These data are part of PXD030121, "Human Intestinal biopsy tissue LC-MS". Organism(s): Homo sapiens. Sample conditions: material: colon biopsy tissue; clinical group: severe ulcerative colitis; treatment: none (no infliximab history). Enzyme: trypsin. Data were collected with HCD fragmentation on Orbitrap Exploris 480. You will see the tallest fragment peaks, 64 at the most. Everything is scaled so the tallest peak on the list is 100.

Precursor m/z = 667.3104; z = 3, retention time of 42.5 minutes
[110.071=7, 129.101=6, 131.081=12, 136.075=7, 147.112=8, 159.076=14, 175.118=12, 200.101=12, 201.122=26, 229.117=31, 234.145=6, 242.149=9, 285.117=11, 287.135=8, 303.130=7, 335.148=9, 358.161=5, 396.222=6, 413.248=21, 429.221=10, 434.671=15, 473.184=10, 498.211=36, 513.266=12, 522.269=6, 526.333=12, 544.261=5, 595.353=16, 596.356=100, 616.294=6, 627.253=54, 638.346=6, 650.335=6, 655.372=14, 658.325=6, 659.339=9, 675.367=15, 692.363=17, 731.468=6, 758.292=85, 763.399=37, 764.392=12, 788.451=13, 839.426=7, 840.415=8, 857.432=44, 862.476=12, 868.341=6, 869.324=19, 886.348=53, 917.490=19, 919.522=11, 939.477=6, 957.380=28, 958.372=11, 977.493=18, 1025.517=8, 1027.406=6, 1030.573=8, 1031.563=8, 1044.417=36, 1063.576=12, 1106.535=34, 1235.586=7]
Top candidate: IQK[Carbamyl]LESDVSAQMEYC[Carbamidomethyl]R (confidence 65%) / [Carbamyl]-IQKLESDVSAQMEYC[Carbamidomethyl]R (confidence 25%)
Localization is not certain.
Measured neutral mass: 1998.909 Da
Explained peaks under the best match:
- int(SA-28), 131.081
- imm(Y), 136.075
- int(SA), 159.076
- y1, 175.118
- int(AQ), 200.101
- b2, 242.149
- int(SAQ), 287.135
- y2, 335.148
- b3-17, 396.222
- b3, 413.248
- b7^2, 429.221
- y6-18^2, 434.671
- y3, 498.211
- b9-18^2, 513.266
- b9^2, 522.269
- b4, 526.333
- y4, 627.253
- b5-17, 638.346
- b5, 655.372
- y5, 758.292
- b7-18, 839.426
- b7, 857.432
- y6-18, 868.341
- y6-17, 869.324
- y6, 886.348
- b8-17, 939.477
- y7, 957.380
- b9-18, 1025.517
- y8, 1044.417